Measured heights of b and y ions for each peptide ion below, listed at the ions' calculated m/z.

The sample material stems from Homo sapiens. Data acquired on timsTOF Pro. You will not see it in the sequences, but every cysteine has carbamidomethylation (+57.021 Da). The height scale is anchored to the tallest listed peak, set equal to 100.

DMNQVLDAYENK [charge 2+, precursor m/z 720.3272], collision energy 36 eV
247.075	18	b2
261.156	17	y2
361.118	23	b3
390.198	51	y3
489.176	29	b4
553.262	30	y4
588.245	18	b5
624.299	59	y5
701.329	12	b6
739.326	63	y6
852.410	100	y7
887.393	4	b8
951.478	57	y8
1079.537	18	y9
1179.499	9	b10
1193.580	24	y10

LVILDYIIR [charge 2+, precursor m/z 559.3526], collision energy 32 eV
564.350	99	y4
679.377	73	y5
717.418	86	b6
792.461	58	y6
905.545	12	y7
1004.614	100	y8

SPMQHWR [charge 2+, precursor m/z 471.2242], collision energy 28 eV
316.133	8	b3
361.198	26	y2
444.191	10	b4
498.257	100	y3
581.250	11	b5
626.316	100	y4
757.356	40	y5
767.329	15	b6
854.409	23	y6

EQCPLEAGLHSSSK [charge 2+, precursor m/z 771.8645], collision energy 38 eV
418.139	100	b3
545.268	81	y5
715.373	83	y7
786.410	57	y8
828.356	42	b7
915.453	59	y9
998.461	39	b9
1125.590	59	y11
1135.520	62	b10
1285.620	35	y12

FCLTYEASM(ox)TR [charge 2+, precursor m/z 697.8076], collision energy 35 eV
421.190	100	b3
522.238	69	b4
581.271	58	y5
685.301	50	b5
710.314	61	y6
814.344	81	b6
873.377	96	y7
974.425	43	y8
1087.509	29	y9

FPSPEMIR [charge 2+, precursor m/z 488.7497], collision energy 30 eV
245.128	70	b2
332.160	46	b3
419.243	36	y3
429.213	15	b4
548.286	44	y4
645.339	100	y5
732.371	45	y6
829.424	27	y7

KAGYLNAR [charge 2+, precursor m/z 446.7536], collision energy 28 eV
360.199	52	y3
473.283	60	y4
636.346	48	y5
647.351	55	b6
693.368	100	y6
764.405	87	y7

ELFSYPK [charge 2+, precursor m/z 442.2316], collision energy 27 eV
244.166	69	y2
407.229	48	y3
477.234	76	b4
494.261	100	y4
641.329	17	y5
754.413	46	y6

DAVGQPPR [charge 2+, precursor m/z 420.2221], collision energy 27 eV
286.140	85	b3
369.224	100	y3
497.283	92	y4
554.305	79	y5
653.373	57	y6

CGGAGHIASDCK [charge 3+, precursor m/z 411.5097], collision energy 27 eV
307.143	96	y2
406.179	60	b9++
508.235	71	y10++
509.202	99	y4
536.746	68	y11++
540.198	53	b6
580.240	57	y5
693.324	100	y6
887.404	30	y8

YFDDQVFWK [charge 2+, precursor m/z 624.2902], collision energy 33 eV
333.192	35	y2
480.261	79	y3
541.193	14	b4
579.329	100	y4
669.251	33	b5
707.388	35	y5
768.320	39	b6
822.414	41	y6
915.388	58	b7
937.441	64	y7
1084.510	62	y8